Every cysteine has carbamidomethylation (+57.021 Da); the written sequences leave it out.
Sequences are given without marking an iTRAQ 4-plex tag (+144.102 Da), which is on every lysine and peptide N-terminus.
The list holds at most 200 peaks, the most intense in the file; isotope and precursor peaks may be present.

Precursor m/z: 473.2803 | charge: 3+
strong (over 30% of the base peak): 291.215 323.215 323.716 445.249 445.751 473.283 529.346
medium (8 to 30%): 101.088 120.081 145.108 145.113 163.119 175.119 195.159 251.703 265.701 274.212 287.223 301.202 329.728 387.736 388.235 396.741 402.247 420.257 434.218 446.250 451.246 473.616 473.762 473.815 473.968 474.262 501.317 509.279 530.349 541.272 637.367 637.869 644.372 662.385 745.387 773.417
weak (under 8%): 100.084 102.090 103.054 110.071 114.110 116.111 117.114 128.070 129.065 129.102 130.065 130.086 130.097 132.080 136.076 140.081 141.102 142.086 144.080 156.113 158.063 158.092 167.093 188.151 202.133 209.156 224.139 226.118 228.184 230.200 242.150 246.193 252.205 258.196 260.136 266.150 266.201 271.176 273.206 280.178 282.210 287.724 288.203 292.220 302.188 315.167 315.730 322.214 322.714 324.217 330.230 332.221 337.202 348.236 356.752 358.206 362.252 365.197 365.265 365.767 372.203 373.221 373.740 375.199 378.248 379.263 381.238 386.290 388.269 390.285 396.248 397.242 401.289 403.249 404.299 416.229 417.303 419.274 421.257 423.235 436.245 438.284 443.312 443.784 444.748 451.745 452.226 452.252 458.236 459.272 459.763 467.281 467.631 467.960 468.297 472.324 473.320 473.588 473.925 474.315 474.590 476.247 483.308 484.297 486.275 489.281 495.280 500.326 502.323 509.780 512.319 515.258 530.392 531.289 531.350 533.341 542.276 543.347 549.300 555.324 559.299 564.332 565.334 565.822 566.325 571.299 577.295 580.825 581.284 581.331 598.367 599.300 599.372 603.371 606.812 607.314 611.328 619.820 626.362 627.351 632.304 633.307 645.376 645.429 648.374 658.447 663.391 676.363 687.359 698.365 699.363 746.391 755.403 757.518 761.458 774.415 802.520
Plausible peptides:
1. LKDEN[Deamidated]GALIR (0.99)
Modified residues: deamidation on N5
Monoisotopic mass: 1416.8180 Da
Precursor error: +0.7 ppm
Bond coverage: 8 of 9
Fragment matches:
114.110  reporter
116.111  reporter
117.114  reporter
129.065  internal GA
158.092  y1-NH3
175.119  y1
230.200  a1
242.150  internal GAL
258.196  b1
265.701  b2^2
266.201  b2^2 isotope
271.176  y2-NH3
288.203  y2
323.215  b3^2
323.716  b3^2 isotope
324.217  b3^2 2nd isotope
387.736  b4^2
388.235  internal KD
401.289  y3
436.245  b5-H2O^2
445.249  b5^2
445.751  b5^2 isotope
446.250  b5^2 2nd isotope
467.281  p-H2O^3
473.283  p^3
473.616  p^3 isotope
509.279  b7^2
509.780  b7^2 isotope
512.319  y5-NH3
529.346  y5
530.349  y5 isotope
530.392  b2
531.350  y5 2nd isotope
565.822  b8^2
566.325  b8^2 isotope
580.825  y9^2
581.331  y9^2 isotope
627.351  y6-NH3
632.304  internal KDEN[Deamidated]
633.307  internal KDEN[Deamidated] isotope
644.372  y6
645.376  y6 isotope
645.429  b3
755.403  y7-H2O
773.417  y7
774.415  y7 isotope

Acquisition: Organism of origin: Homo sapiens. Cleaved with trypsin. MS2 spectra: HCD, acquired on LTQ Orbitrap.